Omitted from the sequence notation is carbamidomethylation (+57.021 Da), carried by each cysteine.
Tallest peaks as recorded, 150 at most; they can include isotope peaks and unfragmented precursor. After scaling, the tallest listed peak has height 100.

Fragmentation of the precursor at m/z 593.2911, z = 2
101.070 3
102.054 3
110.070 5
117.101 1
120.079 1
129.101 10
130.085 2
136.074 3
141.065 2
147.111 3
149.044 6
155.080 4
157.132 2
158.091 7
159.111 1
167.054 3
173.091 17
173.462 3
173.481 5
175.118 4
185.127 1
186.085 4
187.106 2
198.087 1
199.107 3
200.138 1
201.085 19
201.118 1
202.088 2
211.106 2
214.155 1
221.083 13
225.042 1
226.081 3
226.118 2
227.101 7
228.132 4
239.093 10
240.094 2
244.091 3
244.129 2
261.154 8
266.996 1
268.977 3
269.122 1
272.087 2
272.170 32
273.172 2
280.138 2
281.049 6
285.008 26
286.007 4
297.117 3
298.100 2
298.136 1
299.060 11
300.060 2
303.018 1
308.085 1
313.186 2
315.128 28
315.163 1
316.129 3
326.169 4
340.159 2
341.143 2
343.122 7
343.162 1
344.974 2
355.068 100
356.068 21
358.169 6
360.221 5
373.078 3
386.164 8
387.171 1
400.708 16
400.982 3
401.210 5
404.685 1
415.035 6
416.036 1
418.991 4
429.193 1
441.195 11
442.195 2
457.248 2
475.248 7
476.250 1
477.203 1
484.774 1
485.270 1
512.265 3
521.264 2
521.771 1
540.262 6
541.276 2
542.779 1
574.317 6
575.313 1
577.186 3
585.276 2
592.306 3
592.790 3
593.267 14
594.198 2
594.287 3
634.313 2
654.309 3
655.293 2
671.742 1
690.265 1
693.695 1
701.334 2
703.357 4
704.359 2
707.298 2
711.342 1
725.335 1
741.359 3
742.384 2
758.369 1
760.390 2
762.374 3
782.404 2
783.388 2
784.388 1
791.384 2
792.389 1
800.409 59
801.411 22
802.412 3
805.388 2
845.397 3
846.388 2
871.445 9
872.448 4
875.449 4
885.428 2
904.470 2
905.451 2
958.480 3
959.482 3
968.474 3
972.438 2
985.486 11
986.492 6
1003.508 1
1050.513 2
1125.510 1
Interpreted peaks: 147.111 -> y1, 261.154 -> y2, 360.221 -> y3, 475.248 -> y4, 574.317 -> y5, 703.357 -> y6, 800.409 -> y7, 400.708 -> y7^2, 871.445 -> y8, 985.486 -> y9, 201.085 -> b2, 315.128 -> b3, 386.164 -> b4, 129.101 -> y1-H2O, 130.085 -> y1-NH3, 244.129 -> y2-NH3, 782.404 -> y7-H2O, 783.388 -> y7-NH3, 297.117 -> b3-H2O, 298.100 -> b3-NH3, 173.091 -> a2, 358.169 -> a4, 298.136 -> internal APE, 326.169 -> internal PEV, 441.195 -> internal PEVD, 540.262 -> internal PEVDV, 654.309 -> internal PEVDVN, 102.054 -> immonium E, 202.088 -> b2 isotope, 316.129 -> b3 isotope, 387.171 -> b4 isotope, 401.210 -> y7^2 isotope, 442.195 -> internal PEVD isotope, 476.250 -> y4 isotope, 704.359 -> y6 isotope, 784.388 -> y7-NH3 isotope, 801.411 -> y7 isotope, 802.412 -> y7 2nd isotope, 872.448 -> y8 isotope, 986.492 -> y9 isotope
Interpretation: AENAPEVDVNK
Match probability: 0.99
Modified residues: none | Elemental formula: C49H80N14O20 | Backbone bonds with an ion: 9 of 10 | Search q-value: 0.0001

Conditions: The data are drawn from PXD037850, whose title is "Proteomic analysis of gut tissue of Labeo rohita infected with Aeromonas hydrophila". organism=Labeo rohita. Sample conditions: material: intestine tissue; treatment: vehicle (PBS injection); time: 48 hours post infection. Enzyme: trypsin. Data were collected with HCD fragmentation on Orbitrap Fusion.